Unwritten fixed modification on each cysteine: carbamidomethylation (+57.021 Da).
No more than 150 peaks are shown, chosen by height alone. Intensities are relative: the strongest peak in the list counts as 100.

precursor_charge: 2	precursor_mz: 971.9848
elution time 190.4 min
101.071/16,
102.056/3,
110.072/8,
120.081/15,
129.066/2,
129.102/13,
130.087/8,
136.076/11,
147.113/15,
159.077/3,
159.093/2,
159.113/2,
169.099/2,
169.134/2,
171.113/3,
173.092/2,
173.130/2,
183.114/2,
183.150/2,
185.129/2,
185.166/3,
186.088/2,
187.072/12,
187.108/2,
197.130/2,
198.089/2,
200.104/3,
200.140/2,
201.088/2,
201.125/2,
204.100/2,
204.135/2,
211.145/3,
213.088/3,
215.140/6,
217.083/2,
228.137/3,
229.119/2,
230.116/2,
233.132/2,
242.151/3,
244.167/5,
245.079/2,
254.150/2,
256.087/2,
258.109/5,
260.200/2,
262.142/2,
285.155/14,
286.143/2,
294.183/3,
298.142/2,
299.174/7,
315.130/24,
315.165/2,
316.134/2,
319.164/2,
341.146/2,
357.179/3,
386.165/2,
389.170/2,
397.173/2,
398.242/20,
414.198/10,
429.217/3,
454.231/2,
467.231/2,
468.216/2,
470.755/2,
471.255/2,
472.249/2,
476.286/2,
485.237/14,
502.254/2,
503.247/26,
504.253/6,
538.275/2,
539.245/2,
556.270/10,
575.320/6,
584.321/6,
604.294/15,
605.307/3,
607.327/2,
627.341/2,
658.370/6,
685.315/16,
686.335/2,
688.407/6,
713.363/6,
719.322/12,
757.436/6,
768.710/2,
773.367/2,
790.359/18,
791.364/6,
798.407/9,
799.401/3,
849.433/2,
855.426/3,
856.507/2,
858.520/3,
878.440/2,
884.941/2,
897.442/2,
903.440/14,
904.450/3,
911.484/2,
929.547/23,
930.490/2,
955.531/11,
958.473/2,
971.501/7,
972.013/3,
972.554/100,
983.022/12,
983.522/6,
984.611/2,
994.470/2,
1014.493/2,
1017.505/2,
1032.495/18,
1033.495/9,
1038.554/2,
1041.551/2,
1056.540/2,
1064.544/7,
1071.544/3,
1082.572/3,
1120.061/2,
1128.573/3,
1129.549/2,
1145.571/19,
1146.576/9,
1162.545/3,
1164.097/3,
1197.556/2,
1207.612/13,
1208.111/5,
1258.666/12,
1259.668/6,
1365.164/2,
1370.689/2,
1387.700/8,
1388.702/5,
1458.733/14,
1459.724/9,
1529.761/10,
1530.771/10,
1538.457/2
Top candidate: DAQVAAEILEIADTPSGDK
Certainty: near certain, 99%
Not ruled out: -
Mods: none
Monoisotopic mass: 1941.9531 Da
Precursor mass error: +1.0 ppm
Cleavages seen: 16 of 18
Protein match: Annexin A6 (ANXA6, P08133)
Taxon: Homo sapiens
Residues whose order the peaks leave open: D1-A2, P15-S16
Assignments: 147.11 is y1+ | 262.14 is y2+ | 319.16 is y3+ | 503.25 is y5+ | 604.29 is y6+ | 719.32 is y7+ | 790.36 is y8+ | 903.44 is y9+ | 1032.50 is y10+ | 1145.57 is y11+ | 1258.67 is y12+ | 1387.70 is y13+ | 1458.73 is y14+ | 1529.76 is y15+ | 187.07 is b2+ | 315.13 is b3+ | 414.20 is b4+ | 485.24 is b5+ | 556.27 is b6+ | 685.32 is b7+ | 798.41 is b8+ | 911.48 is b9+ | 129.10 is y1-H2O+ | 130.09 is y1-NH3+ | 389.17 is y4-NH3+ | 397.17 is b4-NH3+ | 467.23 is b5-H2O+ | 539.25 is b6-NH3+ | 1207.61 is b12-NH3+ | 159.08 is a2+ | 171.11 is internal-VA | 173.09 is internal-AE-CO | 185.13 is internal-IA | 200.10 is internal-AQ | 200.14 is internal-QV-CO | 201.09 is internal-AE | 217.08 is internal-DT | 228.14 is internal-QV | 242.15 is internal-VAA | 286.14 is internal-TPS | 299.17 is internal-AQV | 101.07 is immonium Q | 102.06 is immonium E | 316.13 is b3+ 13C | 504.25 is y5+ 13C | 791.36 is y8+ 13C | 904.45 is y9+ 13C | 1033.50 is y10+ 13C | 1146.58 is y11+ 13C | 1259.67 is y12+ 13C | 1388.70 is y13+ 13C | 1459.72 is y14+ 13C | 1530.77 is y15+ 13C

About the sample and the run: Sampled organism(s): Homo sapiens. Conditions of this sample: method: Q Exactive, LC-MS/MS. The fragments were produced by HCD.